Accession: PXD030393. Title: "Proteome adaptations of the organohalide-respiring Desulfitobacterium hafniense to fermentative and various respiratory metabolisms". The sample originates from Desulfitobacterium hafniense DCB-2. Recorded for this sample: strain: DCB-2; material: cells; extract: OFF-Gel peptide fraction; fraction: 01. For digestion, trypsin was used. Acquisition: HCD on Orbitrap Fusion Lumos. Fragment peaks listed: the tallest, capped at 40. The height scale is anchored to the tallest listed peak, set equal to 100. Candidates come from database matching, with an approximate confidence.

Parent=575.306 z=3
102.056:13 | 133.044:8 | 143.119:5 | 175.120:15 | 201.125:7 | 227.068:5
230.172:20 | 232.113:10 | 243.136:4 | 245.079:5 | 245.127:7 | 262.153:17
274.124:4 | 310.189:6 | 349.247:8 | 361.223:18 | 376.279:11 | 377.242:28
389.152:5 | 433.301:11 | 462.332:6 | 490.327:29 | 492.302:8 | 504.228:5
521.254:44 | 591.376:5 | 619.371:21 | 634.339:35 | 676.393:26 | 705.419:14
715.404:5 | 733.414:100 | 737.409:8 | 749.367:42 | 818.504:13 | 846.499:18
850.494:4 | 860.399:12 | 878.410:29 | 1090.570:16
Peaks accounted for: y1 175.120; y2 262.153; y3 361.223; y4 521.254; y5 634.339; y6 749.367; y7 878.410; b1 377.242; b2 490.327; b3 619.371; b4 676.393; b5 733.414; b6 846.499; b8 1090.570; y2-17 245.127; y4-17 504.228; y7-18 860.399; b5-18 715.404; a1 349.247; a2 462.332; a3 591.376; a5 705.419; a6 818.504; int ED-18 227.068; int IE 243.136; int ED 245.079; int LC(+57.02) 274.124; int DLC(+57.02) 389.152; imm. E 102.056; imm. C(cam) 133.044; intact tag 230.172
Peptide: (+229.16)-FIEGGLEDLC(+57.02)VSR 0.99
Monoisotopic mass: 1722.8814 Da | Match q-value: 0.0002 | Protein: Methionine--tRNA ligase (metG, B8FY31) | Residues: 193-205 | Precursor neutral mass: 1722.896 Da | Order not shown by the fragments: none